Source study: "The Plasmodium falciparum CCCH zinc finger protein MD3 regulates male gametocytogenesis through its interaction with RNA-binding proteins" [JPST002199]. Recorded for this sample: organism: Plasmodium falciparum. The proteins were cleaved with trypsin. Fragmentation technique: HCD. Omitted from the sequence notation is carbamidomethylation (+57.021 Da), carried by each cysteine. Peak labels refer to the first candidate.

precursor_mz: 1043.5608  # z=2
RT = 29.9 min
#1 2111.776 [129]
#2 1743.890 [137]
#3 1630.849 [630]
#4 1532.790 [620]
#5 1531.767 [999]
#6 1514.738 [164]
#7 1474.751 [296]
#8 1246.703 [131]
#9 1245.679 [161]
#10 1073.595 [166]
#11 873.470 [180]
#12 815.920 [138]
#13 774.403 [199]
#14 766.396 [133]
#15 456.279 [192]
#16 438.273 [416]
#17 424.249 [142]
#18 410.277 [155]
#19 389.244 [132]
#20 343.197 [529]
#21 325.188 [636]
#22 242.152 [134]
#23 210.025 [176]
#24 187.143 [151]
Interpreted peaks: 389.244 y3 +NKK, 774.403 y6 +EQQ, 873.470 y7 +V, 1073.595 y9 +SL, 1245.679 y11 +TA, 1474.751 y14 +GGD, 1531.767 y15 +G, 766.396 y15^2, 1630.849 y16 +V, 815.920 y16^2, 1743.890 y17 +I, 242.152 b3 +GAI, 343.197 b4 +T, 456.279 b5 +I, 1514.738 y15-17, 325.188 b4-18, 438.273 b5-18
Best hit: GAITIVGGGDTASLVEQQNKK (prob. 99%)
Share of listed intensity explained: 78% | Backbone bonds with an ion: 10 of 20 | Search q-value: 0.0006